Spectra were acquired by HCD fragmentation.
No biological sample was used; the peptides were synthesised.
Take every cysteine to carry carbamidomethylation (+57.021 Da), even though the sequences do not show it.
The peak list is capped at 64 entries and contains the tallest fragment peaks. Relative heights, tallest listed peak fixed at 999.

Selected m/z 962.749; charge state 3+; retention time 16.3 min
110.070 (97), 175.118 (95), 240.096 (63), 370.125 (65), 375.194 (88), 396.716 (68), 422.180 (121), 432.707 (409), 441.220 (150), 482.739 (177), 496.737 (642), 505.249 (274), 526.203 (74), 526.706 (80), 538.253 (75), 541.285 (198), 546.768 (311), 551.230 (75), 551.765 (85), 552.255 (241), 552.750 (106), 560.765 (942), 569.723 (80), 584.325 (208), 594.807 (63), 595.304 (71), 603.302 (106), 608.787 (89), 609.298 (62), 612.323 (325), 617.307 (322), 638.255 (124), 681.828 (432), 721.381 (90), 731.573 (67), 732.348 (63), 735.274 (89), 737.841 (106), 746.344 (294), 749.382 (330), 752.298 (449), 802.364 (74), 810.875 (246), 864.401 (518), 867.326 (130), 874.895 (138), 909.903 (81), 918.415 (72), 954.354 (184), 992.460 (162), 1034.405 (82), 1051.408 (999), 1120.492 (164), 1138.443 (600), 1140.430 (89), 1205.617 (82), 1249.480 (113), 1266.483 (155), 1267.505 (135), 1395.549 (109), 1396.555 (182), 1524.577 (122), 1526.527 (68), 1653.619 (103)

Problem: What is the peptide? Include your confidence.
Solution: RAQGQAHDQQLEEEQSPSDNSECSR
Conf.: secure

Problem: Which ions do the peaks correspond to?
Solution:
110.070  immonium H
175.118  y1
375.194  b7(2+)
422.180  y3
432.707  b8(2+)
496.737  b9(2+)
526.203  y9(2+)
526.706  y9(2+) 13C
541.285  b5
551.230  y4
551.765  b10-H2O(2+)
552.255  b10-NH3(2+)
560.765  b10(2+)
569.723  y10(2+)
584.325  a6
595.304  b6-NH3
608.787  b11-NH3(2+)
612.323  b6
617.307  b11(2+)
638.255  y5
681.828  b12(2+)
721.381  a7
732.348  b7-NH3
735.274  y6-NH3
737.841  b13-NH3(2+)
746.344  b13(2+)
749.382  b7
752.298  y6
802.364  b14-NH3(2+)
810.875  b14(2+)
864.401  b8
867.326  y7
874.895  b15(2+)
909.903  b16-NH3(2+)
918.415  b16(2+)
954.354  y8
992.460  b9
1051.408  y9
1138.443  y10
1249.480  y11-NH3
1266.483  y11
1395.549  y12
1396.555  y12 13C
1524.577  y13
1653.619  y14

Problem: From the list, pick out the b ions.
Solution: b5, b6, b7, b8, b9, b10, b11, b12, b13, b14, b15 and b16.

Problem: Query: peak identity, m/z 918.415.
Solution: It is b16(2+) at m/z 918.415: the first 16 residues (RAQGQAHDQQLEEEQS), charge 2+.

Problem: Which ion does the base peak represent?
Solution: At m/z 1051.408 the ion is y9, which denotes the last 9 residues (PSDNSECSR), charge 1+.